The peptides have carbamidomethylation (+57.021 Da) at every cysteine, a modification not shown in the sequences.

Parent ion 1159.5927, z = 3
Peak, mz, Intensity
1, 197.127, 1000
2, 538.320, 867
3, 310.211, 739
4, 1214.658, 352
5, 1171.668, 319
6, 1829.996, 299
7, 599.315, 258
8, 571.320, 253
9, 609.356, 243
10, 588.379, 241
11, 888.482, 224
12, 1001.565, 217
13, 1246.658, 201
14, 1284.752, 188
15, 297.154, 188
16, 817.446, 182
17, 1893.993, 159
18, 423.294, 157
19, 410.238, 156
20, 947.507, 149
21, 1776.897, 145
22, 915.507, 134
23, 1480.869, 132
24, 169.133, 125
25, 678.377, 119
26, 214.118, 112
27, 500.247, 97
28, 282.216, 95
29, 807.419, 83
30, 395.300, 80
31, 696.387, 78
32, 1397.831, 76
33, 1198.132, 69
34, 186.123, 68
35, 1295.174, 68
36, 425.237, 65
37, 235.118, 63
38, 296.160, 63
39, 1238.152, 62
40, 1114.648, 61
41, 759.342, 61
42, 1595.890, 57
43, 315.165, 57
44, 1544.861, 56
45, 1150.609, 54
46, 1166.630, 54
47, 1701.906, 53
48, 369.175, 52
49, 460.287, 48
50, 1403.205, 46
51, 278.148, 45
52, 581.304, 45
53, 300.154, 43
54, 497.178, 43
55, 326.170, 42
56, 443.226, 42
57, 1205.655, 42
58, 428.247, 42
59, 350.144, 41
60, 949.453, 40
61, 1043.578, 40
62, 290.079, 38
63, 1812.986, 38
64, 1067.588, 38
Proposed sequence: (+26.02)-IGILDASECPPTFGVPHDM(+15.99)IIGIIAGGDTAIRK
P(correct): 0.85
Competing matches: nothing close
PTMs: an acetaldehyde adduct on the N-terminus and oxidation on M19; Theoretical neutral mass: 3475.7843 Da; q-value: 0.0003; From protein: N-acetylmuramic acid 6-phosphate etherase (murQ, A5FAF8); Organism: Flavobacterium johnsoniae
Annotated peaks: a2+ = 169.133, b2+ = 197.127, internal-PH = 235.118, internal-PPT-H2O = 278.148, a3+ = 282.216, internal-EC = 290.079, internal-PPT = 296.160, internal-LDA = 300.154, b3+ = 310.211, internal-PHD = 350.144, a4+ = 395.300, b4+ = 423.294, internal-PPTF = 443.226, internal-PHDM(+15.99) = 497.178, internal-PPTFG = 500.247, b5+ = 538.320, y5+ = 588.379, internal-PPTFGV = 599.315, b6+ = 609.356, b7-H2O+ = 678.377, b7+ = 696.387, b8-H2O+ = 807.419, y8+ = 817.446, y9+ = 888.482, y18-CH4SO++ = 915.507, y18++ = 947.507, y10+ = 1001.565, y11+ = 1114.648, y12+ = 1171.668, y23++ = 1198.132, y24-CH4SO++ = 1214.658, y24-NH3++ = 1238.152, y24++ = 1246.658, y13+ = 1284.752, y14+ = 1397.831, y15-CH4SO+ = 1480.869, y15+ = 1544.861, y16-CH4SO+ = 1595.890, y18-CH4SO+ = 1829.996, y18+ = 1893.993

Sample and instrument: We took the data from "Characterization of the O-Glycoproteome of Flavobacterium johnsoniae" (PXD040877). Sampled organism(s): Flavobacterium johnsoniae UW101. Sample details: strain: UW101; material: soluble fraction; extract: SDS-PAGE gel bands, trypsin digest. Digested with trypsin. For these measurements the instrument was Orbitrap Fusion Lumos.